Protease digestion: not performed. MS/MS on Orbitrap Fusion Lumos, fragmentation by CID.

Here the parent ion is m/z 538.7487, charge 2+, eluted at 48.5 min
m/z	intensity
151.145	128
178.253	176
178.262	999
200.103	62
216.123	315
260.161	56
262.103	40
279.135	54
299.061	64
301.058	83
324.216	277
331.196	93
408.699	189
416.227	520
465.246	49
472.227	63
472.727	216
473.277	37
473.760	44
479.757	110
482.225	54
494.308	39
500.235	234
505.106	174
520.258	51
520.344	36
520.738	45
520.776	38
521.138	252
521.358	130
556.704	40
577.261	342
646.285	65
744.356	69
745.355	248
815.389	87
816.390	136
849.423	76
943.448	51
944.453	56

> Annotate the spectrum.
262.10 is y2+, 577.26 is y5+, 500.24 is b4+, 744.36 is b6+, 815.39 is b7+, 943.45 is b8+, 482.23 is b4-H2O+

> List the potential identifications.
ELEQPFAQD - 0.99
Looks chimeric with: QLM[Oxidation]EQVAQL, 2+, precursor 538.28. Ions: 260.16 is y2+, 331.20 is y3+, 646.29 is b5+, 745.36 is b6+, 816.39 is b7+, 944.45 is b8+